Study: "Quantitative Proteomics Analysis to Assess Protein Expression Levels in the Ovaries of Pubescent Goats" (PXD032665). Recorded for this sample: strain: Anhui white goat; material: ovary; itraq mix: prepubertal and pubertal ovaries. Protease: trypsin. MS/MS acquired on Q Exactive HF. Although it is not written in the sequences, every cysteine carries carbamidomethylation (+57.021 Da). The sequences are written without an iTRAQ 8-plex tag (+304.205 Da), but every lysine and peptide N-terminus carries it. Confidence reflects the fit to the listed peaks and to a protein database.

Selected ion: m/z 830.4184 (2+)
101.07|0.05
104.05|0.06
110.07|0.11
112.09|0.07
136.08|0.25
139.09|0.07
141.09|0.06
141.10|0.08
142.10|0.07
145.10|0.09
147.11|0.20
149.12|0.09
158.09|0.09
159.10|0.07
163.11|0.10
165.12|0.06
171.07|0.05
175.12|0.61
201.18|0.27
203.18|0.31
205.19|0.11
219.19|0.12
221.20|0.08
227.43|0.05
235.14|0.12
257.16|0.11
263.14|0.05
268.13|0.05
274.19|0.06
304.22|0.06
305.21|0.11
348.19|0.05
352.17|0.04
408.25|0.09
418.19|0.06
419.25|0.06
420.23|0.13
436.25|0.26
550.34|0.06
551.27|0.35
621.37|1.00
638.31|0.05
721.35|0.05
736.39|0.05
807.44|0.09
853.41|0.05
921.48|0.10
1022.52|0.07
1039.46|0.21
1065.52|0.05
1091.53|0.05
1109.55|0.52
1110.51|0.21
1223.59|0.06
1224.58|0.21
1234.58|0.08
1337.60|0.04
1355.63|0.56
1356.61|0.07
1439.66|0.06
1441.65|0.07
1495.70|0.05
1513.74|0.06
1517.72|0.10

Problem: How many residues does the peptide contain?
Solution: Length: 12 residues.

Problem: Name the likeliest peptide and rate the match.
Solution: MDSTNADALYVR
How sure: almost certain, 99%

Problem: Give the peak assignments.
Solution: 104.05 = imm. M; 112.09 = imm. R-NH3; 136.08 = imm. Y; 158.09 = y1-NH3; 175.12 = y1; 235.14 = YV-CO internal; 257.16 = y2-NH3; 263.14 = YV internal; 274.19 = y2; 305.21 = cleaved tag; 348.19 = ALY internal; 408.25 = a1; 420.23 = y3-NH3; 436.25 = b1; 550.34 = y4; 551.27 = b2; 621.37 = y5; 638.31 = b3; 721.35 = b4-H2O; 736.39 = y6; 807.44 = y7; 853.41 = b5; 921.48 = y8; 1022.52 = y9; 1039.46 = b7; 1091.53 = y10-H2O; 1109.55 = y10; 1110.51 = b8; 1223.59 = b9; 1224.58 = y11